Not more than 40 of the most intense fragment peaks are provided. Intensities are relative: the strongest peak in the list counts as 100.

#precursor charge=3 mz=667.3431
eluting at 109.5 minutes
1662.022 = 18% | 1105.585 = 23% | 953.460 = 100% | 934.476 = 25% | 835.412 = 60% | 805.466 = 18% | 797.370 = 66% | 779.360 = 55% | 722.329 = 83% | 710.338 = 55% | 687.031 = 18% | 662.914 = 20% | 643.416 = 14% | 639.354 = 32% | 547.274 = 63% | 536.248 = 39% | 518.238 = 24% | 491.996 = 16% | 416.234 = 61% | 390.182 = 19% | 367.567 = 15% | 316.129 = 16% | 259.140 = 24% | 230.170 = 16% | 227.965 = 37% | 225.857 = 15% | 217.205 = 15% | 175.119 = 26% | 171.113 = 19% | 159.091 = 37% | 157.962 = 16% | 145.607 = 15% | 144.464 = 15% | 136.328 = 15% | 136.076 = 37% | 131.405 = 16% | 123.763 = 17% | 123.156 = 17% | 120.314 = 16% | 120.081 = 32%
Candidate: (+229.16)-ADMYSVGLVLWEMTR
P(correct): 0.99
PTMs: a TMT 6/10/11-plex tag on the N-terminus
Theoretical neutral mass: 1999.0110 Da
Mass error: -1.8 ppm
Explained intensity: 67%
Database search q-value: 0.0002
Observed mass: 1999.007 Da
Residues the ladder does not order: A1-D2, V6-G7, E12-T14
Fragment matches: 175.119 -> y1 +R | 536.248 -> y4 +EMT | 722.329 -> y5 +W | 835.412 -> y6 +L | 934.476 -> y7 +V | 416.234 -> b2 +(+229.16)-AD | 547.274 -> b3 +M | 710.338 -> b4 +Y | 797.370 -> b5 +S | 953.460 -> b7 +VG | 259.140 -> y2-NH3 | 390.182 -> y3-NH3 | 518.238 -> y4-H2O | 779.360 -> b5-H2O | 171.113 -> int(GL) | 316.129 -> int(WE) | 136.076 -> imm(Y) | 159.091 -> imm(W) | 230.170 -> tag ion

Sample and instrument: The origin of the sample is Drosophila melanogaster. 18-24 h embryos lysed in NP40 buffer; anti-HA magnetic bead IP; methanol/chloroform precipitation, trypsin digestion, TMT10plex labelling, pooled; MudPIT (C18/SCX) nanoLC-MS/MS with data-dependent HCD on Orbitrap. Sample conditions: material: embryos; time: 18-24 h after egg laying; extract: anti-HA immunoprecipitation; mixed conditions: BRWD3-HA IP and Oregon-R control IP, 3 replicates each. The protease here was trypsin. Note that the data were acquired on Orbitrap Fusion with HCD fragmentation.